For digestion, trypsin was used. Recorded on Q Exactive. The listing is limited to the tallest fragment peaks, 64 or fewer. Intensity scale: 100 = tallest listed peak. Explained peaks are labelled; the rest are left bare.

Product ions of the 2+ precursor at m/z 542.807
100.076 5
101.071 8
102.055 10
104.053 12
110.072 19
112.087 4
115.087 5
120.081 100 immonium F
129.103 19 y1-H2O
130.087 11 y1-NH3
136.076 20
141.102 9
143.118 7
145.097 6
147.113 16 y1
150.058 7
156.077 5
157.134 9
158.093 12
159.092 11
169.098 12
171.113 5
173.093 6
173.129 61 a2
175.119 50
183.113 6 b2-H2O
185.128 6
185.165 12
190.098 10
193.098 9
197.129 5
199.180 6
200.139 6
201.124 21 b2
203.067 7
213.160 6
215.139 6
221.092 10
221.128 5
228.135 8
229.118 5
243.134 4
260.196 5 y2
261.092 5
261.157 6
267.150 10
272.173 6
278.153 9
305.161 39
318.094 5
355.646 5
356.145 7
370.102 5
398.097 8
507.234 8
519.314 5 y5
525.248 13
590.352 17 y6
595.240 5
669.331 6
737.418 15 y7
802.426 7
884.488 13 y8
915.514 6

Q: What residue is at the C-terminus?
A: Lysine (K)

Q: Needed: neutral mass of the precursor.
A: First m/z − 1.00728, then × 2: 1083.599 Da.

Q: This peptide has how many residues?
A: The peptide has 10 residues.

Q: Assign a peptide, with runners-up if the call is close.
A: SLFFASTALK, 99%